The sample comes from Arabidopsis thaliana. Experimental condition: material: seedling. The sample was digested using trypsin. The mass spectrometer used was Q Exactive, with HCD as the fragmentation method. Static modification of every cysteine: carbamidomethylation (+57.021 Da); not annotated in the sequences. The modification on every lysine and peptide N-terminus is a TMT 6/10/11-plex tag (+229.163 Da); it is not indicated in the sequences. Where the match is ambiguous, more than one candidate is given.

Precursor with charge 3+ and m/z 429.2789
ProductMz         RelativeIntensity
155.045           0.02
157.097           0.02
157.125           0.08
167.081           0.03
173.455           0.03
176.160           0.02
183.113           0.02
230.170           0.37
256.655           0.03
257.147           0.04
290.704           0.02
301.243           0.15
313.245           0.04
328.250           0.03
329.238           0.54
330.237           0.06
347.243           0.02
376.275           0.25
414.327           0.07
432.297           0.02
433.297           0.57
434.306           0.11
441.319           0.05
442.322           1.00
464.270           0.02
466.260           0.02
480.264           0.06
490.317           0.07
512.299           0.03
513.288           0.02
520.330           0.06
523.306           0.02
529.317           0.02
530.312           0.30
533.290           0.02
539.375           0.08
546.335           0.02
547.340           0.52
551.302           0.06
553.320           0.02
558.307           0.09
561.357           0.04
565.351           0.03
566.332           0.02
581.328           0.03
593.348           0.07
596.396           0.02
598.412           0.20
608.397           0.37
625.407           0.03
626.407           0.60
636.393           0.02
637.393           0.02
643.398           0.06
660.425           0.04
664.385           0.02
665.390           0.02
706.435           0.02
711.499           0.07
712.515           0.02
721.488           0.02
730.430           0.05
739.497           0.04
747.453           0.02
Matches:
1. VLPSLNGK (0.99)
Formula: C53[13C]8H106N12[15N]2O15
Error: -1.7 ppm
Matched intensity: 77%
Observed mass: 1284.815 Da
Matched peaks:
* 376.275 = y1+ +K
* 433.297 = y2+ +G
* 547.340 = y3+ +N
* 660.425 = y4+ +L
* 747.453 = y5+ +S
* 329.238 = b1+ +V
* 442.322 = b2+ +L
* 539.375 = b3+ +P
* 626.407 = b4+ +S
* 739.497 = b5+ +L
* 530.312 = y3-NH3+
* 643.398 = y4-NH3+
* 730.430 = y5-NH3+
* 608.397 = b4-H2O+
* 301.243 = a1+
* 414.327 = a2+
* 598.412 = a4+
* 711.499 = a5+
* 230.170 = whole tag